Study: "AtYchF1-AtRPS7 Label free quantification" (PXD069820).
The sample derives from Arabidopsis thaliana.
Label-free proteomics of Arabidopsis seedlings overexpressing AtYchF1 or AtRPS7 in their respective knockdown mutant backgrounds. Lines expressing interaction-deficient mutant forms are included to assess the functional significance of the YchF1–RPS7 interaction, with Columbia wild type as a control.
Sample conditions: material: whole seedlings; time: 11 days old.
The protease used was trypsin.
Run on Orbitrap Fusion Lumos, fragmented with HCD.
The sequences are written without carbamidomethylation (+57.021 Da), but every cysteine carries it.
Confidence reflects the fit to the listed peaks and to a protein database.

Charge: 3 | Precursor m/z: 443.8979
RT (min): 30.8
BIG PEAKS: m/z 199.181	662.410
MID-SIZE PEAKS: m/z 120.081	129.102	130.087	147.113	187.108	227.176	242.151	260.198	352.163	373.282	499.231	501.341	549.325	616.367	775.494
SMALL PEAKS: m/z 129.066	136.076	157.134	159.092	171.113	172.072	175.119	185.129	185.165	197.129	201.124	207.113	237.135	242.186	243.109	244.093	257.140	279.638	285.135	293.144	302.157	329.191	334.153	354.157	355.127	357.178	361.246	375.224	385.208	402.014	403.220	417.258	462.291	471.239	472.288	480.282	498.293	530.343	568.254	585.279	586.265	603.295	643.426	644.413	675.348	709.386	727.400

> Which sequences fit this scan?
DVHFSQDGALLK - 99%

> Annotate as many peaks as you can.
120.081 = Imm-F | 129.102 = y1-H2O+ | 130.087 = y1-NH3+ | 147.113 = y1+ | 187.108 = a2+ | 242.151 = int. GAL | 242.186 = y2-H2O+ | 244.093 = int. DGA | 260.198 = y2+ | 334.153 = b3-H2O+ | 352.163 = b3+ | 357.178 = int. DGAL | 373.282 = y3+ | 471.239 = a4+ | 499.231 = b4+ | 501.341 = y5+ | 568.254 = b5-H2O+ | 586.265 = b5+ | 616.367 = y6+ | 727.400 = y7-NH3+